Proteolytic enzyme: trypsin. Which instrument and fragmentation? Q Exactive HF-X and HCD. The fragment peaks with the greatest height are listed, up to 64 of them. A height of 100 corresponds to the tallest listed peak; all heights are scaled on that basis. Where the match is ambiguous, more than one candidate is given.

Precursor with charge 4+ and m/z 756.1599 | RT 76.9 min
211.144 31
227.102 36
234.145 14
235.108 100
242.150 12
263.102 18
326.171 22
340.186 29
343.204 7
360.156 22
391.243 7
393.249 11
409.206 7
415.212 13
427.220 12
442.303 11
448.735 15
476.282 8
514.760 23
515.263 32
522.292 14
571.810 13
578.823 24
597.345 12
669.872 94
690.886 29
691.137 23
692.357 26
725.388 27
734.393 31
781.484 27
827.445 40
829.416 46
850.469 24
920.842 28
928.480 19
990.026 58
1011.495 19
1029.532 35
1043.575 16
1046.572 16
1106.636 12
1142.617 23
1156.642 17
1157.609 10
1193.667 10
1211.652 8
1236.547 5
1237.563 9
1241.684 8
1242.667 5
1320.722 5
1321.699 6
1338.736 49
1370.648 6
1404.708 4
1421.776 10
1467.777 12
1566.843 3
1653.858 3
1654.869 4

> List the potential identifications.
DFPLESIKLPEVSVEPVLTVHSENKSK (99%)

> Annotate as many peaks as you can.
234.15 (y2), 476.28 (y4), 692.36 (y6), 829.42 (y7), 415.21 (y7²⁺), 928.48 (y8), 1029.53 (y9), 1142.62 (y10), 571.81 (y10²⁺), 1241.68 (y11), 1338.74 (y12), 669.87 (y12²⁺), 1467.78 (y13), 734.39 (y13²⁺), 1566.84 (y14), 827.45 (y15²⁺), 990.03 (y18²⁺), 1046.57 (y19²⁺), 850.47 (y23³⁺), 263.10 (b2), 360.16 (b3), 1043.58 (b9), 522.29 (b9²⁺), 1320.72 (y12-H2O), 1321.70 (y12-NH3), 725.39 (y13-H2O²⁺), 235.11 (a2), 211.14 (int PL), 227.10 (int PE), 326.17 (int PEV), 340.19 (int PLE), 427.22 (int PLES), 442.30 (int SIKL)

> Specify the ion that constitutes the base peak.
mz=235.108; ion=a2; description=the first 2 residues (DF), charge 1+, minus CO